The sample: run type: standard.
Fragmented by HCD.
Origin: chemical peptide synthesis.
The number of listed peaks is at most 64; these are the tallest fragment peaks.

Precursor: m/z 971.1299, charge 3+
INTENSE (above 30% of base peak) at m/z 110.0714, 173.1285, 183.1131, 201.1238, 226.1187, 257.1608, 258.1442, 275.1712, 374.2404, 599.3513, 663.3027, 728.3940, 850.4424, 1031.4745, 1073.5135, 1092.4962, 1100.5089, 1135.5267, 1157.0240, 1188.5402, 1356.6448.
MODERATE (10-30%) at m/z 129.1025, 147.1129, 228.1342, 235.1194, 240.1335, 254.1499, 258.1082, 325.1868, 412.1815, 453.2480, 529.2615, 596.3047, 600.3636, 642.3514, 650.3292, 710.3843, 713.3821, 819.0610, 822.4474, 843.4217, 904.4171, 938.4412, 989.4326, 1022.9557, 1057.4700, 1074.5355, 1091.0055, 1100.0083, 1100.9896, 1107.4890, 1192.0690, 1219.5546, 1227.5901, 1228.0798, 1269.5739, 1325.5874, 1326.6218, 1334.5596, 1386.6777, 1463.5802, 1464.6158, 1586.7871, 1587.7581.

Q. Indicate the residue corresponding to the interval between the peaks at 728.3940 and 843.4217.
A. Gap: 115.0277 | Match: aspartate (D) | Residue mass: 115.0269

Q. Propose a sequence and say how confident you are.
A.
#1 VTAGEALAHPYFESLHDTEDEPQVQK | almost certain

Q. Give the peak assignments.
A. immonium H 110.0714, y1-H2O 129.1025, y1 147.1129, a2 173.1285, b2-H2O 183.1131, b2 201.1238, int(PQ) 226.1187, int(QV) 228.1342, int(HP) 235.1194, b3-H2O 254.1499, y2-H2O 257.1608, int(AGE) 258.1082, y2-NH3 258.1442, y2 275.1712, int(PQV) 325.1868, y3 374.2404, int(PQVQ) 453.2480, b6 529.2615, y5 599.3513, b7 642.3514, y11++ 663.3027, y6-H2O 710.3843, b8 713.3821, y6 728.3940, a9 822.4474, y7 843.4217, b9 850.4424, y17-NH3++ 1022.9557, y17++ 1031.4745, y9 1073.5135, y18-H2O++ 1091.0055, b20++ 1092.4962, y18++ 1100.0083, y18++ isotope 1100.5089, y19++ 1135.5267, b21++ 1157.0240, y10 1188.5402, y20++ 1192.0690, y21++ 1227.5901, b23++ 1269.5739, y11 1325.5874, b13 1386.6777, b15 1586.7871

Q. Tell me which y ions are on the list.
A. y1, y2, y3, y5, y6, y7, y9, y10, y11, y17, y18, y19, y20 and y21.

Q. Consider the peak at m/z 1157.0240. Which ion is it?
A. The peak at m/z 1157.0240 is the ion b21++, which here means the first 21 residues (VTAGEALAHPYFESLHDTEDE), charge 2+.

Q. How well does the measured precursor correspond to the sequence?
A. Calculation gives m/z 971.1297, hence an error of +0.2 ppm.

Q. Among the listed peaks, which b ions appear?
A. b2, b6, b7, b8, b9, b13, b15, b20, b21 and b23.